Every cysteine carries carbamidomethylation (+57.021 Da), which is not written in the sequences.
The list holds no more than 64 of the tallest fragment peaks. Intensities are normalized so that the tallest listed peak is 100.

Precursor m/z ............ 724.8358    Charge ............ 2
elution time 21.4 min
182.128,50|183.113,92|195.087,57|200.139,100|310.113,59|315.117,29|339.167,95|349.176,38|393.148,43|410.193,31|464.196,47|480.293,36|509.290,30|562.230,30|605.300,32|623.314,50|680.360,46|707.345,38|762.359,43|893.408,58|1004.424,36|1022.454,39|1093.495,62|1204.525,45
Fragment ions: y3 +SDK at 349.176, y4 +D at 464.196, y7 +GQI at 762.359, y8 +M at 893.408, y9 +E at 1022.454, y10 +A at 1093.495, y9-18 at 1004.424, y11-17 at 1204.525, b3-17 at 339.167, a2 at 200.139
Ranked matches:
1) QVQAEMGQIDSDK (almost certain, 99%)
PTMs: none | Chemical formula: C58H97N17O24S | Calculated mass: 1447.6613 Da | Bond coverage: 6 of 12 | Residues the ladder does not order: Q1-Q3, G7-I9, S11-K13

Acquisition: Proteins were proteolysed with trypsin. The data were collected using HCD fragmentation.